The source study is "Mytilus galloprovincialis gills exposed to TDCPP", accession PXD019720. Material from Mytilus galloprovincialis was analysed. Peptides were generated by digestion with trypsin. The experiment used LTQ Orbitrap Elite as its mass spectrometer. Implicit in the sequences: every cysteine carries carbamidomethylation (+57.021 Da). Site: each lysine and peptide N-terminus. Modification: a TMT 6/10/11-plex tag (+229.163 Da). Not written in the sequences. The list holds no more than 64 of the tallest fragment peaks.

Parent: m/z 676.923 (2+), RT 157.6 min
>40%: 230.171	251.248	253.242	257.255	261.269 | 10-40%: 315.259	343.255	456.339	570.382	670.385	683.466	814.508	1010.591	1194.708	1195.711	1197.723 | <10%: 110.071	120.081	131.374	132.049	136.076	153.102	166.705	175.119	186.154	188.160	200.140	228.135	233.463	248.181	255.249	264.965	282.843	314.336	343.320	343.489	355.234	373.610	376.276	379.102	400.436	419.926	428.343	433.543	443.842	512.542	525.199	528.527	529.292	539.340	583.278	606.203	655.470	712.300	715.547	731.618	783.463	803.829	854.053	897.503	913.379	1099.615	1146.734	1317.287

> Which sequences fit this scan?
LLNIMYK
Estimated confidence: 99%

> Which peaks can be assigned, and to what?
{"376.276": "y1", "539.340": "y2", "670.385": "y3", "783.463": "y4", "897.503": "y5", "1010.591": "y6", "343.255": "b1", "456.339": "b2", "570.382": "b3", "683.466": "b4", "814.508": "b5", "315.259": "a1", "428.343": "a2", "655.470": "a4", "136.076": "imm. Y", "230.171": "tag ion"}

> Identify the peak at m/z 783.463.
The ion at m/z 783.463 is y4, corresponding to the last 4 residues (IMYK), charge 1+.

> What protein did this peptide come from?
Metalloendopeptidase (MGAL_10B004152, A0A8B6E575), residues 270 to 276.

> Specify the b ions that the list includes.
b1, b2, b3, b4 and b5.